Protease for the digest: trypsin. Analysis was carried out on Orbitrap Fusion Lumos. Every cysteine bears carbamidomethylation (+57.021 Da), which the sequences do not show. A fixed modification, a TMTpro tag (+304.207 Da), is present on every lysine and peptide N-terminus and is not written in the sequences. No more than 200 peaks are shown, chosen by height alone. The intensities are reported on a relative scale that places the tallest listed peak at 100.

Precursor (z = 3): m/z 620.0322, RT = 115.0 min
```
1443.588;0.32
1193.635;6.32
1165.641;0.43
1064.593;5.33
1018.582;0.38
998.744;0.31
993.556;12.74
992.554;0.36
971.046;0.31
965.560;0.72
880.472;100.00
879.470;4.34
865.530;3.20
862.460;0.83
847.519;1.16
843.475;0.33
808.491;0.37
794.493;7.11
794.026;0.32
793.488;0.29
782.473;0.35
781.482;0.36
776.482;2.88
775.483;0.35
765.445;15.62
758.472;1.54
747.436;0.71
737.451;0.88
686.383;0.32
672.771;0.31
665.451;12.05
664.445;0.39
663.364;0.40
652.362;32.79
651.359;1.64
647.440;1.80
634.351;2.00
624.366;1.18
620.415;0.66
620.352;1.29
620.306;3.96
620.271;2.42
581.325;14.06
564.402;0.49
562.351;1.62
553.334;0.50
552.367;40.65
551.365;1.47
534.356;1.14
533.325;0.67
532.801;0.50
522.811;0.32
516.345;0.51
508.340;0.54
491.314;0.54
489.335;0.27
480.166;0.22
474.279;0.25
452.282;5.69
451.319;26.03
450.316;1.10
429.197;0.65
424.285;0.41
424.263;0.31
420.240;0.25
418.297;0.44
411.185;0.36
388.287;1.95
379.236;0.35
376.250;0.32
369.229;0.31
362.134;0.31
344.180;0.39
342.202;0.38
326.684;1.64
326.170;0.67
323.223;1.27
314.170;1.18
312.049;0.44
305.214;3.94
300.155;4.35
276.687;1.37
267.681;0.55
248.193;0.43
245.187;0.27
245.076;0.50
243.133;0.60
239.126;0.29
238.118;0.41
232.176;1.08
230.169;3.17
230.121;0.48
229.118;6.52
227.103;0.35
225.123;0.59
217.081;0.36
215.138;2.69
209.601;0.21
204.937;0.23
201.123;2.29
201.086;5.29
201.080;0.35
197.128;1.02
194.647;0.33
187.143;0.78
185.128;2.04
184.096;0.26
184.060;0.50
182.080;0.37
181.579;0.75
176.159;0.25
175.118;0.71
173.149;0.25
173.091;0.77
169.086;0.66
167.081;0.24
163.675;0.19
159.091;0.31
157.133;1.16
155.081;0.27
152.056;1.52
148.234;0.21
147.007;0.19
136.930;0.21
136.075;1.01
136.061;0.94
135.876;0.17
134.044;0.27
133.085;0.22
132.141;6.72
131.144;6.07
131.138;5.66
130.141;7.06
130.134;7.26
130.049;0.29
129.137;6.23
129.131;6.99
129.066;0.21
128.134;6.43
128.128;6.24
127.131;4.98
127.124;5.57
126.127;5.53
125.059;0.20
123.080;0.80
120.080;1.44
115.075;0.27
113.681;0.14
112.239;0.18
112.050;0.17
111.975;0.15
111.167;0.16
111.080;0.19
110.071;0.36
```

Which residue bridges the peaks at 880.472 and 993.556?
Delta = 113.084; match: leucine or isoleucine (L/I) (residue mass 113.084).

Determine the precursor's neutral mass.
With 1.00728 as the proton mass, (m/z − 1.00728) × 3 = 1857.075 Da.

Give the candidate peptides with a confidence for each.
FEALDLAELTK - 99%

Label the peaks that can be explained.
120.080 immonium F, 126.127 reporter ion, 127.124 reporter ion, 127.131 reporter ion, 128.128 reporter ion, 128.134 reporter ion, 129.131 reporter ion, 129.137 reporter ion, 130.134 reporter ion, 130.141 reporter ion, 131.138 reporter ion, 131.144 reporter ion, 132.141 reporter ion, 157.133 AL-CO internal, 173.091 EA-CO internal, 185.128 AL internal, 187.143 LT-CO internal, 197.128 LT-H2O internal, 201.086 EA internal, 201.123 LD-CO internal, 215.138 LT internal, 225.123 EL-H2O internal, 229.118 LD internal, 230.121 LD internal+i, 243.133 EL internal, 267.681 y2-H2O^2, 276.687 y2^2, 300.155 ALD internal, 305.214 intact tag, 314.170 EAL internal, 326.170 ELT-H2O internal, 342.202 LDL internal, 344.180 ELT internal, 424.263 y5-H2O^2, 424.285 a1, 429.197 EALD internal, 451.319 y1, 452.282 b1, 534.356 y2-H2O, 552.367 y2, 553.334 a2, 581.325 b2, 624.366 a3, 634.351 b3-H2O, 647.440 y3-H2O, 652.362 b3, 665.451 y3, 737.451 a4, 747.436 b4-H2O, 765.445 b4, 776.482 y4-H2O, 794.493 y4, 847.519 y5-H2O, 862.460 b5-H2O, 865.530 y5, 880.472 b5, 965.560 a6, 993.556 b6, 1064.593 b7, 1165.641 a8, 1193.635 b8

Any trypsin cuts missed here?
Zero missed sites.

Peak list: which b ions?
b1, b2, b3, b4, b5, b6, b7 and b8.

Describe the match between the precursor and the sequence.
Against the calculated m/z of 620.0321, the error is +0.2 ppm.